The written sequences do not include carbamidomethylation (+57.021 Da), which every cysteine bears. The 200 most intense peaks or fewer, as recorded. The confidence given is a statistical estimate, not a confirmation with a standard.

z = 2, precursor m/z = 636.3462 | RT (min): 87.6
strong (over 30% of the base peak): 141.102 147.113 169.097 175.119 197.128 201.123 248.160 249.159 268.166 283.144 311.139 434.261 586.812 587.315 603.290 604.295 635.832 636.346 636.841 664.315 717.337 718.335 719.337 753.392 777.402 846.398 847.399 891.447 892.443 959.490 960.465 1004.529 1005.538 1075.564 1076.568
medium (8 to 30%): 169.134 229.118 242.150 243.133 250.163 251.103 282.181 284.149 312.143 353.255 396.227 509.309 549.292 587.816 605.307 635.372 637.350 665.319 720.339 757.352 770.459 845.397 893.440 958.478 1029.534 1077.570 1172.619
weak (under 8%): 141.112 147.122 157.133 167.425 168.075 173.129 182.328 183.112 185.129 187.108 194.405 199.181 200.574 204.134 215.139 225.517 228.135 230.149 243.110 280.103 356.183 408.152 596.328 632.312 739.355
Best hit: VPAININ(+0.98)DSVTK
Confidence: very strong, 99%
Chemical formula: C55H94N14O20
Calculated monoisotopic mass: 1270.6769 Da
Matched intensity: 58%
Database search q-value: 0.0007
Source protein: Adenosylhomocysteinase (ahcY, Q6MNC0)
Neutral mass: 1270.678 Da
Peak annotations: internal PA-CO at 141.102, y1 at 147.113, internal AI-CO at 157.133, internal PA at 169.097, a2 at 169.134, internal VT-CO at 173.129, internal VT-H2O at 183.112, internal AI at 185.129, internal SV at 187.108, b2 at 197.128, internal VT at 201.123, internal IN at 228.135, internal IN(+0.98) at 229.118, y2-H2O at 230.149, y2 at 248.160, b3 at 268.166, internal PAI at 282.181, internal PAIN at 396.227, y4 at 434.261, internal PAINI at 509.309, y5 at 549.292, y11²⁺ at 586.812, y11²⁺ 13C at 587.315, y11²⁺ 13C2 at 587.816, parent²⁺ at 636.346, y6 at 664.315, y6 13C at 665.319, y7 at 777.402, y8 at 891.447, y8 13C at 892.443, y8 13C2 at 893.440, y9 at 1004.529, y9 13C at 1005.538, y10 at 1075.564, y10 13C at 1076.568, y10 13C2 at 1077.570, y11 at 1172.619

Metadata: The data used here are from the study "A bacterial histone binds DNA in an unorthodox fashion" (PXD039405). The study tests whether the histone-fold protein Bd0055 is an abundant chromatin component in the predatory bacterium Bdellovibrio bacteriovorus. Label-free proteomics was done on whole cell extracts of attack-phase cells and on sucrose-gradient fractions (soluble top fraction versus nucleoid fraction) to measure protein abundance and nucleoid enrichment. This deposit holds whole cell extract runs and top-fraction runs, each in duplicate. Conditions of this sample: organism: Bdellovibrio bacteriovorus; material: cells; extract: whole cell extract; method: Q Exactive, HCD, 120 min gradient. For digestion, trypsin was used. Ions fragmented via HCD.